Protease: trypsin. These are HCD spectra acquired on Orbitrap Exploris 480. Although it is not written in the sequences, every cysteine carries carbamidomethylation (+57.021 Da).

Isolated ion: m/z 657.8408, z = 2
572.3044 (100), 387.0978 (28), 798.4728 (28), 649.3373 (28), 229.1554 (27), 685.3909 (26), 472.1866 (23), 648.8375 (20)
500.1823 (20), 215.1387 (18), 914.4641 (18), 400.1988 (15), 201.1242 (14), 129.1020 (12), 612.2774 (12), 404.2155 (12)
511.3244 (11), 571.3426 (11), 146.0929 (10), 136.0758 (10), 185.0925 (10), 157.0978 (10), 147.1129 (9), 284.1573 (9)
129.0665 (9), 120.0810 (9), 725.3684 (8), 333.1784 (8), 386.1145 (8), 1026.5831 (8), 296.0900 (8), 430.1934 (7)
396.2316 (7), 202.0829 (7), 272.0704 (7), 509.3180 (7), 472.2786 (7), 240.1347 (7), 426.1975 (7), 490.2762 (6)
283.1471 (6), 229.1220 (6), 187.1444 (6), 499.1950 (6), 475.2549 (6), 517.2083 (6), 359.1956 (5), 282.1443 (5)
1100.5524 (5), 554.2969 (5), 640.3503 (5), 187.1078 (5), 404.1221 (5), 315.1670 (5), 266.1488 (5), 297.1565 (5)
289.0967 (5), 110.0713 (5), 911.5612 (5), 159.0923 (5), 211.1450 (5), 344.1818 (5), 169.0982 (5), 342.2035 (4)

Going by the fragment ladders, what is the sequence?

The precursor's neutral mass is 1313.667 Da, given m/z 657.8408 and charge 2+.

For the y series, read from the C-terminus and start from water plus a proton (19.018):
y1 147.1129: +128.0951 = K
y ion 333.1784: +186.0655 = tentatively W, or A + D, or E + G, order unknown
y ion 404.2155: +71.0371 = A
y ion 475.2549: +71.0394 = A
y ion 572.3044: +97.0495 = P
y ion 685.3909: +113.0865 = L/I
y ion 798.4728: +113.0819 = L/I
y ion 911.5612: +113.0884 = L/I
y ion 1026.5831: +115.0219 = D
Beyond the last y ion, up to the whole peptide (MH+): 288.09 = tentatively C(+57.02) + Q, order unknown

Series: b; read from: N-terminus; start: a proton (1.007):
b2 289.0967: +288.0894 = tentatively C(+57.02) + Q, order unknown
b3 404.1221: +115.0254 = D
b4 517.2083: +113.0862 = L/I

That gives [288.0894 Da]DLLLPAA[186.0655 Da]K; these steps do not settle the rest. L is written for L/I.

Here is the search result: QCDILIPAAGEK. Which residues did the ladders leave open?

The gap of 288.0894 is QC(+57.02), calculated 288.089.
The gap of 186.0655 is GE, calculated 186.064.
Total: 1313.665 Da calculated, 1313.667 Da from the precursor.

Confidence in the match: 0.99
Marked peaks: 129.0665 int AG, 129.1020 y1-H2O, 147.1129 y1, 169.0982 int PA, 211.1450 int IP, 240.1347 int PAA, 272.0704 b2-NH3, 289.0967 b2, 297.1565 int PAAG, 315.1670 y3-H2O, 333.1784 y3, 342.2035 int DIL, 386.1145 b3-H2O, 387.0978 b3-NH3, 404.1221 b3, 404.2155 y4, 426.1975 int PAAGE, 475.2549 y5, 499.1950 b4-H2O, 500.1823 b4-NH3, 517.2083 b4, 554.2969 y6-H2O, 572.3044 y6, 612.2774 b5-H2O, 648.8375 precursor-H2O++, 649.3373 precursor-H2O++ isotope, 685.3909 y7, 725.3684 b6-H2O, 798.4728 y8, 911.5612 y9, 1026.5831 y10